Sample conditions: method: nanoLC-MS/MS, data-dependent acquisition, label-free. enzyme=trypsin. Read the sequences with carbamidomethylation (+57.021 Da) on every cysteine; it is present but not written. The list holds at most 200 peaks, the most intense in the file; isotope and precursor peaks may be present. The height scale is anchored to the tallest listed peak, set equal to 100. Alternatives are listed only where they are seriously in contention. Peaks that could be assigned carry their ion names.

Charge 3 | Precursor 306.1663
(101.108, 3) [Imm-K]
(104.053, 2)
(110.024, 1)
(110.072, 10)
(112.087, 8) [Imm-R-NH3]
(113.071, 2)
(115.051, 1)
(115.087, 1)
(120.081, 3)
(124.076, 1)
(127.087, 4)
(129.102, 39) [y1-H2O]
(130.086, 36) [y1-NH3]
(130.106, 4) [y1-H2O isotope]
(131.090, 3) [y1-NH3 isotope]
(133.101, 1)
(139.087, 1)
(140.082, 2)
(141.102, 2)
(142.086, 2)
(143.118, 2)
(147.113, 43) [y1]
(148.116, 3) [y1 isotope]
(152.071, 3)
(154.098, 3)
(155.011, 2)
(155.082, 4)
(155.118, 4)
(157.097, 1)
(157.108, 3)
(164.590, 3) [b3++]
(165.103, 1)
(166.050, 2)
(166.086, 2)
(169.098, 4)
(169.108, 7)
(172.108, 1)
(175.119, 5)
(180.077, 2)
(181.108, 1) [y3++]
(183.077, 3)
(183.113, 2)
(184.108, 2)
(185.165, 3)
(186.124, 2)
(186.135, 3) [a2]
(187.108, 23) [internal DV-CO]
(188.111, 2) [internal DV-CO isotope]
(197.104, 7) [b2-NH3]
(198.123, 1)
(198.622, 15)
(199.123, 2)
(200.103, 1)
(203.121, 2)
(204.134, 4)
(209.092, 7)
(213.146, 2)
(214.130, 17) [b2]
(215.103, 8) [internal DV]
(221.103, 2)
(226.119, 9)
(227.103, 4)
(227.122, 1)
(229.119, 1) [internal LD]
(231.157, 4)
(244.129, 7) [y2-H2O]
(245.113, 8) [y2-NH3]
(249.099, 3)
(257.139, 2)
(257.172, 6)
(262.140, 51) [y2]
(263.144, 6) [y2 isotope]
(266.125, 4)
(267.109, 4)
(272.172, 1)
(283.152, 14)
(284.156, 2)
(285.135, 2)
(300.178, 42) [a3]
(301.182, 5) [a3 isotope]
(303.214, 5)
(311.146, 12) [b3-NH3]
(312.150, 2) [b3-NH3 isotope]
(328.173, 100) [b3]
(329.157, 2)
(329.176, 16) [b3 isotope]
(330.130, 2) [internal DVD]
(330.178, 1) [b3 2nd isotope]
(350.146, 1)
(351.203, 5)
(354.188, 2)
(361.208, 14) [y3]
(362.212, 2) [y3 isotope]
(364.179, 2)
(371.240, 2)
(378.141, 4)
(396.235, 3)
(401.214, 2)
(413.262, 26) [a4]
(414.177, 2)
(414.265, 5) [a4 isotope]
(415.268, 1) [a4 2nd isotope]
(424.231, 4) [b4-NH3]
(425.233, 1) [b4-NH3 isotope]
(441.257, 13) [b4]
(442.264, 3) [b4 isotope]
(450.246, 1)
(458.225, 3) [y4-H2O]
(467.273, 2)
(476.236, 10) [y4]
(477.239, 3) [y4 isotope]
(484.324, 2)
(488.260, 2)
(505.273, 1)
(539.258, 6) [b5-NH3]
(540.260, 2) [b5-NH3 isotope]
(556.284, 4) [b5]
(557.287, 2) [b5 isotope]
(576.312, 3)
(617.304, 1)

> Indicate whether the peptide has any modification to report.
No reportable modification.

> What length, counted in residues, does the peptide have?
The peptide is 8 residues long.

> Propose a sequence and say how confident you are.
RGNLDVDK, confident